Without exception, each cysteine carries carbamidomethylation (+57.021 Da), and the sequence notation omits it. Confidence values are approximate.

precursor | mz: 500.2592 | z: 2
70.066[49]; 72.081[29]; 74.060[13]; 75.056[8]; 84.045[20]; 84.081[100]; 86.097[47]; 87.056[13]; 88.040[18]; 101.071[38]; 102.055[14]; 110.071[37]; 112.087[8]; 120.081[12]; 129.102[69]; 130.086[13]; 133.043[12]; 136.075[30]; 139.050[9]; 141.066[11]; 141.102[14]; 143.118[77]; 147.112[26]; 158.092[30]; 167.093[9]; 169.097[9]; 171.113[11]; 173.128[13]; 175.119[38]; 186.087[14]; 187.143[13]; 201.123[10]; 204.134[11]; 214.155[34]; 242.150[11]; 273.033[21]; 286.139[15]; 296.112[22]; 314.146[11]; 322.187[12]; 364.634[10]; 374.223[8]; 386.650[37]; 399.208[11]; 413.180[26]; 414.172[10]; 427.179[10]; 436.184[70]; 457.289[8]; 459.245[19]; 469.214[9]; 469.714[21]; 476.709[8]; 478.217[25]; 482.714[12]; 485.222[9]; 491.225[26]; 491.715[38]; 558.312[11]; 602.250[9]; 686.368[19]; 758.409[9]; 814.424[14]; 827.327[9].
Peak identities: 101.071 is Imm-Q | 175.119 is y1 | 110.071 is Imm-H | 158.092 is a2 | 72.081 is Imm-V | 84.045 is Imm-Q-NH3 | 459.245 is y3 | 686.368 is y5 | 186.087 is b2 | 814.424 is y6 | 87.056 is a1 | 322.187 is y2 | 120.081 is Imm-F | 558.312 is y4 | 399.208 is y6-NH3 2+ | 314.146 is b3 | 112.087 is Imm-R-NH3
Suggested sequence: NAQQVHFR (confidence 99%)
Mods: none | Precursor mass error: -0.8 ppm | Explained intensity: 24% | Backbone bonds with an ion: 6 of 7 | Protein's organism: Homo sapiens | Residues whose order the peaks leave open: N1-A2

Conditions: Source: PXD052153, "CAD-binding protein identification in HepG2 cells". Sample source (organism): Homo sapiens. Sample details: strain: HepG2; material: cell lysate; genotype: stable expression of FLAG-tagged CAD; treatment: pull-down with bait FLAG-CAD; extract: anti-FLAG M2 affinity purification, on-bead tryptic digest. Proteins were digested with trypsin. Precursors were fragmented using HCD; instrument: Q Exactive.